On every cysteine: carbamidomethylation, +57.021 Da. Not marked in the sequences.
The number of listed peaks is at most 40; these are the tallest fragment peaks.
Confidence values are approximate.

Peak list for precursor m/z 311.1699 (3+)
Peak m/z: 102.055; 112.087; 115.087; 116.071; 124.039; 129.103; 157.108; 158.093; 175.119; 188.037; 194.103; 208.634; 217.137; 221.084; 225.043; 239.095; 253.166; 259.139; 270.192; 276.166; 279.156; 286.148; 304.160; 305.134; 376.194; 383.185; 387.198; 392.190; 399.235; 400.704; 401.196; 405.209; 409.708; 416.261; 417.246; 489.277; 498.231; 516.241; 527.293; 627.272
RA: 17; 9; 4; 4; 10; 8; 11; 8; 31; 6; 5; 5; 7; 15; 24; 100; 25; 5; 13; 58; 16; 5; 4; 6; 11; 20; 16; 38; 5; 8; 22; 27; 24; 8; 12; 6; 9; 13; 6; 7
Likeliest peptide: LREQETR (0.99)
Bonds covered: 6 of 6
What each peak is:
y2: 276.166
y1: 175.119
y3: 405.209
b2-NH3: 253.166
y6^2: 409.708
y6-NH3^2: 401.196
imm E: 102.055
y3-H2O: 387.198
y4-NH3: 516.241
b2: 270.192
y1-H2O: 157.108
imm R-NH3: 112.087
y6-H2O^2: 400.704
y1-NH3: 158.093
b4: 527.293
b3: 399.235
y2-NH3: 259.139
y3-H2O^2: 194.103
internal RE: 286.148

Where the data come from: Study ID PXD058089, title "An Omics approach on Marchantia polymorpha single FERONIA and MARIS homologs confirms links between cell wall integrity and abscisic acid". This one is from Marchantia polymorpha. Recorded for this sample: run type: fraction series; material: thallus with rhizoids; pooled conditions: Tak-1, Tak-2, Mpfer-1, Mpmri-1; extract: strong cation exchange fractionation; fraction: SCX fraction 8. The protease here was trypsin. Which instrument and fragmentation? Q Exactive Plus and HCD.